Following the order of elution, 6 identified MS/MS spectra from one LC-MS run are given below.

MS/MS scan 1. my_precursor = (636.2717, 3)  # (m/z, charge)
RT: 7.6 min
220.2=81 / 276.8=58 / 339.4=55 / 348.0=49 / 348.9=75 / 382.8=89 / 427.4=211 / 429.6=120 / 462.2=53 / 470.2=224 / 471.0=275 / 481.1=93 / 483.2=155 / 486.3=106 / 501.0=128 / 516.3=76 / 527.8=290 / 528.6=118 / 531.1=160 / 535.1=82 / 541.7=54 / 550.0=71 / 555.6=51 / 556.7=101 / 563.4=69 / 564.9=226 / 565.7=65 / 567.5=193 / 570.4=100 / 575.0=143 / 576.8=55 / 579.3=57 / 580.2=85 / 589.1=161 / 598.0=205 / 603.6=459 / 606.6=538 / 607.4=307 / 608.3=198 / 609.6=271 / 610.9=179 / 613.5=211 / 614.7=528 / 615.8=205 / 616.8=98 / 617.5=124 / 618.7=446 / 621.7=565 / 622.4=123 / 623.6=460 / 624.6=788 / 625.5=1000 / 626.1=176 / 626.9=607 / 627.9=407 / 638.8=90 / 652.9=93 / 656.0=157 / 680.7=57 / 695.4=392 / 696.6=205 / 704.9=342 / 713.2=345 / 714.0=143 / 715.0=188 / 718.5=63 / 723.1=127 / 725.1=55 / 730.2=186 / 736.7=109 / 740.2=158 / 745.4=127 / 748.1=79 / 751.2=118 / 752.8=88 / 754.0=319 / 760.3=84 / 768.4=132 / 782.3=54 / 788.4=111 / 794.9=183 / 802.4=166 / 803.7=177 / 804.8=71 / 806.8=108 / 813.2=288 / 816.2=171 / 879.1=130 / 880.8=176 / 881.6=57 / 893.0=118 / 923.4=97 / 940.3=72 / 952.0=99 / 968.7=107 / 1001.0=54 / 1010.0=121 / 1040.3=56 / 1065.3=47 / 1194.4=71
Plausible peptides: {"M[Oxidation]ETTHHGEDASPDNPPR": 0.99}
Share of listed intensity explained: 16%
Cleavages seen: 7 of 16
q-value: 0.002
Stretches of unproven order: M1-E2, H5-E8, P12-D13, N14-R17
Peak annotations:
* 276.8 = b2
* 348.0 = y6++
* 427.4 = y8++
* 470.2 = b8++
* 483.2 = y4
* 527.8 = b9++
* 598.0 = y5 or b5-H2O
* 606.6 = b11++
* 695.4 = y6
* 696.6 = y6 iso1
* 713.2 = b13++
* 715.0 = y13++
* 725.1 = a6
* 782.3 = y7

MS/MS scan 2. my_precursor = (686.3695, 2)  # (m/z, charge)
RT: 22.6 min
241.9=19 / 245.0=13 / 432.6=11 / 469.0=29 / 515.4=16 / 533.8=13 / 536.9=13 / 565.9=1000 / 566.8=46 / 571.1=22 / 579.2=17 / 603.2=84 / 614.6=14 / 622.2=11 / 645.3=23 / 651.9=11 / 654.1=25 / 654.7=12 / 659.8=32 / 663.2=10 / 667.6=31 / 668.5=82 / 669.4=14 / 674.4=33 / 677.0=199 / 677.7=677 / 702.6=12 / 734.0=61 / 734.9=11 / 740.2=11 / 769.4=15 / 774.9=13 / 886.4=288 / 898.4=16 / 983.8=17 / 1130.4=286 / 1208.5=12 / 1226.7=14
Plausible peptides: {"QLPM[Oxidation]PSVSGAQIK": 0.90}
Share of listed intensity explained: 74%
Cleavages seen: 3 of 12
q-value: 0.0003
Stretches of unproven order: Q1-L2, P3-M4, P5-V7, S8-K13
Peak annotations:
* 469.0 = b4-NH3
* 565.9 = y11++
* 603.2 = y6
* 677.7 = p-H2O++
* 886.4 = y9
* 1130.4 = y11

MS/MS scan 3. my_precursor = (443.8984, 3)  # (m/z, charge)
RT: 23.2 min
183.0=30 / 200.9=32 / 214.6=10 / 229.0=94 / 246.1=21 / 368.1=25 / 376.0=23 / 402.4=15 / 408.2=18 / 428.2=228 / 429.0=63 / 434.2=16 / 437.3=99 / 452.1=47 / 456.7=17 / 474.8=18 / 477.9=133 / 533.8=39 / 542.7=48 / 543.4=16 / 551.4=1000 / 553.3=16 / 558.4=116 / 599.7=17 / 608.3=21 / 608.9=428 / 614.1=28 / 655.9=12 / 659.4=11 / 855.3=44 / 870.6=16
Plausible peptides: {"IDFVGNEHISAK": 0.90}
Share of listed intensity explained: 73%
Cleavages seen: 4 of 11
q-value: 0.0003
Stretches of unproven order: G5-K12
Peak annotations:
* 229.0 = b2
* 368.1 = y10+++
* 376.0 = b3
* 428.2 = y8++
* 477.9 = y9++
* 551.4 = y10++
* 608.9 = y11++
* 855.3 = y8

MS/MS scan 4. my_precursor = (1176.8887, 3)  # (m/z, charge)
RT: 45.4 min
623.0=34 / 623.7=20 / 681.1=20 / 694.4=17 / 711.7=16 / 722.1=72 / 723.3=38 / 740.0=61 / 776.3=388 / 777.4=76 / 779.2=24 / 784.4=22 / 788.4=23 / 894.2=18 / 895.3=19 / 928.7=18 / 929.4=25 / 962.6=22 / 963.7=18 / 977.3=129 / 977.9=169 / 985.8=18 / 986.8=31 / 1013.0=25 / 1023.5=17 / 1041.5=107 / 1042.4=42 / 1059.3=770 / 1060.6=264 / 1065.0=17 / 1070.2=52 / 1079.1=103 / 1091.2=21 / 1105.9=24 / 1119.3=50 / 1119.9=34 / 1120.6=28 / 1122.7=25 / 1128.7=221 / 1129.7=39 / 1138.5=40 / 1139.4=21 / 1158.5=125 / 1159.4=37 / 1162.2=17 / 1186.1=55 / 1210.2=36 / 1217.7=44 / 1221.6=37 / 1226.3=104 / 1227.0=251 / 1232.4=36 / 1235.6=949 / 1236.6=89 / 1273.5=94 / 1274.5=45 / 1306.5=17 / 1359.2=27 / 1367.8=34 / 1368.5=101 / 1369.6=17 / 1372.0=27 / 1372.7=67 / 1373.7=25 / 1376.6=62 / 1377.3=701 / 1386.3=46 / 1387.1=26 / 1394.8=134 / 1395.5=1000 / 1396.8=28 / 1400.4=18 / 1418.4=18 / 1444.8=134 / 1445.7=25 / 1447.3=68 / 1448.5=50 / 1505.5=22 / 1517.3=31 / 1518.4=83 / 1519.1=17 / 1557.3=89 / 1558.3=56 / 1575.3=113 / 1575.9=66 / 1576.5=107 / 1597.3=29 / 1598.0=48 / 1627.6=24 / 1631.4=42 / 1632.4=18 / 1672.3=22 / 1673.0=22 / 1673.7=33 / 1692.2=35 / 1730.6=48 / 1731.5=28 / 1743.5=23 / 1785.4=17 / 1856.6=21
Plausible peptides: {"DGYGTFVPC[Carbamidomethyl]LHTVGAPLADGQVDVPWPC[Carbamidomethyl]NEEK": 0.90}
Share of listed intensity explained: 64%
Cleavages seen: 12 of 31
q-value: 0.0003
Stretches of unproven order: D1-Y3, G4-T5, P8-V13, P16-Q21, P25-W26, P27-K32
Peak annotations:
* 776.3 = y6
* 777.4 = y6 iso1
* 788.4 = b15++
* 977.3 = y17++ or b19-H2O++
* 1013.0 = y18++
* 1041.5 = y19++
* 1059.3 = y8
* 1079.1 = b21++
* 1128.7 = b22++
* 1158.5 = y9
* 1159.4 = y9 iso1
* 1186.1 = b23++
* 1227.0 = b24-NH3++ or b24-H2O++
* 1235.6 = b24++
* 1273.5 = y10
* 1274.5 = y10 iso1
* 1368.5 = b26-NH3++ or b26-H2O++
* 1372.7 = y11
* 1373.7 = y11 iso1
* 1377.3 = b26++
* 1395.5 = y25++
* 1444.8 = y26++
* 1518.4 = y27++
* 1597.3 = y29++

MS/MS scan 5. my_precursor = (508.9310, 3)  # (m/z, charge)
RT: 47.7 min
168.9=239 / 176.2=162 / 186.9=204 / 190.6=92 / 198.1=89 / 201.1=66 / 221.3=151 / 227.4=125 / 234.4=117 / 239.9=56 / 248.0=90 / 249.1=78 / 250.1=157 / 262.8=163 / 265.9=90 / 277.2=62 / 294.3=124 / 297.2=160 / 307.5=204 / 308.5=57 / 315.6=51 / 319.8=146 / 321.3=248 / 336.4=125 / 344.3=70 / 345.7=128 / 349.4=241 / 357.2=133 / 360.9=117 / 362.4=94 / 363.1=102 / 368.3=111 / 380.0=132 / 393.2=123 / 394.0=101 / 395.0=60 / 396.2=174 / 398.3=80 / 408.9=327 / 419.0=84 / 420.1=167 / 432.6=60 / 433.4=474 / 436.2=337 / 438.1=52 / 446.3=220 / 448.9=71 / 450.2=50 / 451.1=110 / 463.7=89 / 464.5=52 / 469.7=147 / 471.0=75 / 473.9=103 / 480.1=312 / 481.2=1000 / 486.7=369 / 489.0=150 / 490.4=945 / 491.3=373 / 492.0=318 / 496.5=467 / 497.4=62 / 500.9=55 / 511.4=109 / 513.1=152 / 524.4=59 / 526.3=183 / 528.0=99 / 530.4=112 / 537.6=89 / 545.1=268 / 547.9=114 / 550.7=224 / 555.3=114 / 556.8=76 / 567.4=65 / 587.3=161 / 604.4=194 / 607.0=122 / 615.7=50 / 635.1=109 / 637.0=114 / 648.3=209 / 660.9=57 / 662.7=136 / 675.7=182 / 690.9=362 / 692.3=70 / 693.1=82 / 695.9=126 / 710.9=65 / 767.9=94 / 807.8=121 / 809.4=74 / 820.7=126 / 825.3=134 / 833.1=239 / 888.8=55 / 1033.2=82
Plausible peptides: {"SLETVMGDFAIVSR": 0.90}
Share of listed intensity explained: 5%
Cleavages seen: 6 of 13
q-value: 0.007
Stretches of unproven order: S1-L2, E3-T4, M6-D8, I11-R14
Peak annotations:
* 201.1 = b2
* 526.3 = b10++
* 530.4 = b5
* 545.1 = y5
* 547.9 = y10++
* 692.3 = y6

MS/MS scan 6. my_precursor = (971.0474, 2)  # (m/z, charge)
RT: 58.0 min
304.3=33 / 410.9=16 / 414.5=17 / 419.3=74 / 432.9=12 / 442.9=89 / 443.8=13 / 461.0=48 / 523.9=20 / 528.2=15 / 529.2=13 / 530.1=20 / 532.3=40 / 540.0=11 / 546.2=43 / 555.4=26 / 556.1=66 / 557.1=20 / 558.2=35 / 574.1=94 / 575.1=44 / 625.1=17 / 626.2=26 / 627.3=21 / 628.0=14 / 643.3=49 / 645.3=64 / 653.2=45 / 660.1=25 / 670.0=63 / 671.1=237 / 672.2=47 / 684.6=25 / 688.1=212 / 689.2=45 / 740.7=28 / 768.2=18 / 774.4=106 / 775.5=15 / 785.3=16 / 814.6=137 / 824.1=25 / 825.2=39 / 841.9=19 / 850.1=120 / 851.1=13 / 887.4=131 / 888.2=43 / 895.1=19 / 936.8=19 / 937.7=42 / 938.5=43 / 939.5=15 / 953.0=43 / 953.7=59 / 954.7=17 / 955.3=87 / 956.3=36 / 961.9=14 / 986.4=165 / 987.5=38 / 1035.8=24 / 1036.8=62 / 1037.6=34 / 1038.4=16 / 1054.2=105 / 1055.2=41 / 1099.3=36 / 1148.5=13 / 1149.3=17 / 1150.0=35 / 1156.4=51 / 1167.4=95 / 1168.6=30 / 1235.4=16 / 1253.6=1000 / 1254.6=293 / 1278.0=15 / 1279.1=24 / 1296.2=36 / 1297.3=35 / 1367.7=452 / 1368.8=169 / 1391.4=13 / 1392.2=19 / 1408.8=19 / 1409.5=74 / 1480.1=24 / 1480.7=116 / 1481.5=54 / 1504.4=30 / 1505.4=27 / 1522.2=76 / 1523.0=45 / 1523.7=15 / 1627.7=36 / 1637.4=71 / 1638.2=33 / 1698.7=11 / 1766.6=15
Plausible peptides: {"ELAFLNPGLVIELIDER": 0.90}
Share of listed intensity explained: 74%
Cleavages seen: 12 of 16
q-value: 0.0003
Stretches of unproven order: E1-L2, G8-L9, D15-R17
Peak annotations:
* 419.3 = y3
* 442.9 = b4-H2O
* 443.8 = b4-H2O iso1
* 461.0 = b4
* 532.3 = y4
* 546.2 = a5
* 556.1 = b5-H2O
* 557.1 = b5-H2O iso1
* 574.1 = b5
* 575.1 = b5 iso1
* 645.3 = y5
* 660.1 = a6
* 671.1 = b6-NH3
* 672.2 = b6-NH3 iso1
* 688.1 = b6
* 689.2 = b6 iso1
* 774.4 = y6
* 775.5 = y6 iso1
* 814.6 = y14++
* 825.2 = b8-NH3
* 850.1 = y15++
* 887.4 = y7
* 888.2 = y7 iso1
* 955.3 = b9
* 956.3 = b9 iso1
* 986.4 = y8
* 987.5 = y8 iso1
* 1054.2 = b10
* 1055.2 = b10 iso1
* 1156.4 = y10
* 1167.4 = b11
* 1168.6 = b11 iso1
* 1253.6 = y11
* 1254.6 = y11 iso1
* 1367.7 = y12
* 1368.8 = y12 iso1
* 1409.5 = b13
* 1480.7 = y13
* 1481.5 = y13 iso1
* 1627.7 = y14

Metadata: Sample origin: Akkermansia muciniphila ATCC BAA-835. The sample: strain: Muc T (ATCC BAA-835); material: cells; genotype: wild type; medium: basal medium with 0.5% purified mucin; time: 15 h. Peptides were generated by digestion with trypsin. These are CID spectra acquired on LTQ Orbitrap. Fragment m/z values are accurate only to about 0.5.